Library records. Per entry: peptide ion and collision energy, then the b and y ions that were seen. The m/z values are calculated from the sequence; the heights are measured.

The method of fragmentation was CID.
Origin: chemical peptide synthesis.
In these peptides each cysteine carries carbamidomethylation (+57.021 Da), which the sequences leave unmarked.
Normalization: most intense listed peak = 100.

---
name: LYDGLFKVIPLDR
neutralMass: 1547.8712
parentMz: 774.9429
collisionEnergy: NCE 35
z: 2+
moz: [277.155,290.146,392.182,403.230,420.769,449.203,494.303,500.283,550.845,562.287,579.356,613.367,636.869,709.356,712.435,718.401,837.451,840.530,936.519,987.599,1049.603,1100.683,1157.704,1259.740,1272.731,1374.767]
intensity: [3.0,2.0,5.0,5.0,7.0,6.0,4.0,100.0,8.0,10.0,90.0,82.0,47.0,17.0,99.0,17.0,9.0,72.0,49.0,81.0,63.0,6.0,8.0,2.0,11.0,27.0]
label: ["b2","y2","b3","y3","y7++","b4","y8++","y4","y9++","b5","y10++","y5","y11++","b6","y6","y12++","b7","y7","b8","y8","b9","y9","y10","b11","y11","b12"]

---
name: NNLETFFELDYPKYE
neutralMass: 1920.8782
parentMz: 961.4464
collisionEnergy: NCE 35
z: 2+
moz: [311.124,342.177,439.219,471.220,528.748,536.271,572.267,602.282,699.335,719.336,726.340,806.388,814.362,847.403,866.404,887.920,927.446,995.447,1056.488,1108.531,1203.557,1223.558,1350.625,1386.621,1451.673,1483.674,1580.716,1611.769,1693.800]
intensity: [6.0,7.0,8.0,6.0,1.0,100.0,5.0,2.0,64.0,8.0,2.0,3.0,49.0,5.0,12.0,10.0,26.0,9.0,27.0,17.0,30.0,41.0,16.0,57.0,21.0,2.0,17.0,8.0,5.0]
label: ["y2","b3","y3","b4","y8++","y4","b5","y9++","y5","b6","y11++","b13++","y6","y13++","b7","b14++","y7","b8","y8","b9","y9","b10","y10","b11","y11","b12","y12","b13","y13"]

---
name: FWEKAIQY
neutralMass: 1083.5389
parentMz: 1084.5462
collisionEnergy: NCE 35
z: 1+
moz: [334.155,463.198,591.293,622.356,662.330,751.398,775.414,903.472,937.478]
intensity: [6.0,12.0,17.0,12.0,38.0,10.0,100.0,71.0,1.0]
label: ["b2","b3","b4","y5","b5","y6","b6","b7","y7"]

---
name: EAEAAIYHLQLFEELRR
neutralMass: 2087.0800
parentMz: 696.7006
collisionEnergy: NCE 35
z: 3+
moz: [201.087,287.177,330.130,444.304,472.204,545.804,563.780,585.288,602.346,670.875,752.407,808.949,844.468,879.986,944.507,957.491,980.026]
intensity: [3.0,1.0,2.0,1.0,3.0,4.0,15.0,3.0,8.0,23.0,100.0,82.0,60.0,47.0,35.0,3.0,4.0]
label: ["b2","y4++","b3","y3","b5","y8++","b10++","b6","y9++","y10++","y11++","y12++","y13++","y14++","y15++","b16++","y16++"]